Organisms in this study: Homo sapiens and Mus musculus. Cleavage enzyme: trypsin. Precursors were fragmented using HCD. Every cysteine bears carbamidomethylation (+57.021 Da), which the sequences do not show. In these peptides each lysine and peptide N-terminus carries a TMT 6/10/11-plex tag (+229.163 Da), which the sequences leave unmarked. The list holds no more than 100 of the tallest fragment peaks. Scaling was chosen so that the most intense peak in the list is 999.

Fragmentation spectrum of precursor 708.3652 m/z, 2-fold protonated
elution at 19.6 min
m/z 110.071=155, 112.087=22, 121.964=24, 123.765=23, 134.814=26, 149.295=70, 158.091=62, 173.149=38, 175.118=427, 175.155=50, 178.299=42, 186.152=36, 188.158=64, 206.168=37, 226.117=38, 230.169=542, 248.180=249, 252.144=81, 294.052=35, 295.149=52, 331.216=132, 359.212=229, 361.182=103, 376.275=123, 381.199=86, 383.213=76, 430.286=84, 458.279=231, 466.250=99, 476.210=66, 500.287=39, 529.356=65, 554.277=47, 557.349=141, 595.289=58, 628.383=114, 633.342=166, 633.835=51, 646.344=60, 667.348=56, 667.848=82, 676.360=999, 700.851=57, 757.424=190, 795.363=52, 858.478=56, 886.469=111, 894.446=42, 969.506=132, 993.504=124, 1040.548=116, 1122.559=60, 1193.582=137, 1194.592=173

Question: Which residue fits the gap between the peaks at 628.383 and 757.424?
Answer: The peaks are 129.041 apart, matching glutamate (E) with residue mass 129.043.

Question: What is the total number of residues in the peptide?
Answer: Peptide length = 10 residues.

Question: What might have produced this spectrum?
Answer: EVVAEEM[Oxidation]AHR
Est. probability: 0.90
Not ruled out: none

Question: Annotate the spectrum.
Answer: [(676.36, "prec-CH4SO++"), (230.17, "tag ion"), (175.12, "y1"), (458.28, "b2"), (359.21, "b1"), (757.42, "b5"), (110.07, "H immonium"), (557.35, "b3"), (969.51, "b7-CH4SO"), (331.22, "a1"), (993.50, "y9-CH4SO"), (628.38, "b4"), (886.47, "b6"), (466.25, "y4-CH4SO"), (430.29, "a2"), (383.21, "y3"), (529.36, "a3"), (158.09, "y1-NH3"), (595.29, "y5-CH4SO"), (858.48, "a6"), (295.15, "y2-NH3"), (112.09, "R-NH3 immonium")]